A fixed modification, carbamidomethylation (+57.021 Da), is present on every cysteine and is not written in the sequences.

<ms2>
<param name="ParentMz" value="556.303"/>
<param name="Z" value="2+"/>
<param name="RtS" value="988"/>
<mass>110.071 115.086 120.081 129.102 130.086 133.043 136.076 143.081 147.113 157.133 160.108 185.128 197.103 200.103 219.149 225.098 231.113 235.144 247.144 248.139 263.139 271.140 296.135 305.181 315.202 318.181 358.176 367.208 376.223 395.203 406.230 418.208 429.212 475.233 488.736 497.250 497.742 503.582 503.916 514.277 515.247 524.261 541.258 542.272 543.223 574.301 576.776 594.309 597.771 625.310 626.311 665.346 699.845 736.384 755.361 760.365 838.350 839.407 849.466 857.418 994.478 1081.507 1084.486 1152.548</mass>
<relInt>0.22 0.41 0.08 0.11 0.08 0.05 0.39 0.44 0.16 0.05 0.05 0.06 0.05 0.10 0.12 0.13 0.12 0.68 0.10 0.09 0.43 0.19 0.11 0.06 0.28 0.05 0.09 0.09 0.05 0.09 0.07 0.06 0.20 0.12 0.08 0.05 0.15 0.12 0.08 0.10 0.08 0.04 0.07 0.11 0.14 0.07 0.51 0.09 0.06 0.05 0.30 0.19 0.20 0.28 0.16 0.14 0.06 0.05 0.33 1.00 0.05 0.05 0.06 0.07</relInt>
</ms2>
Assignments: 147.113 (y1 +K), 305.181 (y3 +TG), 406.230 (y4 +T), 594.309 (y6 +ST), 665.346 (y7 +A), 736.384 (y8 +A), 849.466 (y9 +L), 263.139 (b2 +YV), 376.223 (b3 +L), 129.102 (y1-H2O), 130.086 (y1-NH3), 235.144 (a2), 136.076 (imm(Y))
First choice: YVLAASTTTGK, very strong, 99%
Modified residues: none | Chemical formula: C49H82N12O17 | Calculated monoisotopic mass: 1110.5921 Da | Backbone bonds with an ion: 7 of 10 | Order not shown by the fragments: Y1-V2, S6-T7, T9-G10
Likely also present: AAQYVAAHPGEVCPAK/3 at m/z 556.94, with 143.081 (b2), 271.140 (b3), 315.202 (y3), 475.233 (y4), 574.301 (y5), 760.365 (y7), 857.418 (y8), 994.478 (y9)

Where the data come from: Recorded for this sample: material: biological traces on historical clothing; extract: SDS-PAGE single band, trypsin digest. Enzyme: trypsin. The peptides were measured on Orbitrap Astral.